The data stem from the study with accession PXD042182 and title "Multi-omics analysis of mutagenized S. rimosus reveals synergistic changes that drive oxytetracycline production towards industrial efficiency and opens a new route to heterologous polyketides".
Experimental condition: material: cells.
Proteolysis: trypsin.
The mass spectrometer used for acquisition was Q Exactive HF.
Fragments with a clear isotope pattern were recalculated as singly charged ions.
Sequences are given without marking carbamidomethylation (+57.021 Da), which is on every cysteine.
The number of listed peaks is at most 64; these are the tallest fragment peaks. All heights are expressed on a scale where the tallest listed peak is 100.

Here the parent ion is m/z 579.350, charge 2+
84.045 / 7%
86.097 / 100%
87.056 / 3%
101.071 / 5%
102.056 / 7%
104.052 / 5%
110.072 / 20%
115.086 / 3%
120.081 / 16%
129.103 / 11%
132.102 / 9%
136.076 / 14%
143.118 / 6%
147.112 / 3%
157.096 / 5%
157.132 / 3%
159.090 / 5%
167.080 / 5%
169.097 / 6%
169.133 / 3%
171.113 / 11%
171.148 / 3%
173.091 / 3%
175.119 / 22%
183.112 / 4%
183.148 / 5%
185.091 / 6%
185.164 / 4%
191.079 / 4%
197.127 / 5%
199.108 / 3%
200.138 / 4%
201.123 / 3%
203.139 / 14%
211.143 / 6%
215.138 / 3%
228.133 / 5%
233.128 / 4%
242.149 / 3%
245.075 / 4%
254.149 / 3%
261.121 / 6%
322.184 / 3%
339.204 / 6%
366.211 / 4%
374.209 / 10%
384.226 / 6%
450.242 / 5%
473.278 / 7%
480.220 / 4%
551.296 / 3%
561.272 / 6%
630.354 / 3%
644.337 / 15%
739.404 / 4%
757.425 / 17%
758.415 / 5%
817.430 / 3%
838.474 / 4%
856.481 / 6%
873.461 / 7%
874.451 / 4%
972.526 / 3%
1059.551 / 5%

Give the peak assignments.
y1 132.102; y2 203.139; b2 228.133; b4 384.226; b6 644.337; b7 757.425; b8 856.481; b4-H2O 366.211; b7-H2O 739.404; b8-H2O 838.474; a1 101.071; a2 200.138; internal VG-CO 129.103; internal VA-CO 143.118; internal VG 157.096; internal VP-CO 169.133; internal VA 171.113; internal VP 197.127; internal PY-CO 233.128; internal GVP 254.149; internal PY 261.121; internal PYI 374.209; internal VPYI 473.278; imm(Q-NH3) 84.045; imm(L/I) 86.097; imm(Y) 136.076

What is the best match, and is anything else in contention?
QVGVPYIVVAL 98%

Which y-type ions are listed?
y1 and y2.

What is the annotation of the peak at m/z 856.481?
The ion b8 accounts for m/z 856.481: the first 8 residues (QVGVPYIV), charge 1+.

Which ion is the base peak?
The ion observed at m/z 86.097 is imm(L/I). It represents the immonium ion of leucine or isoleucine.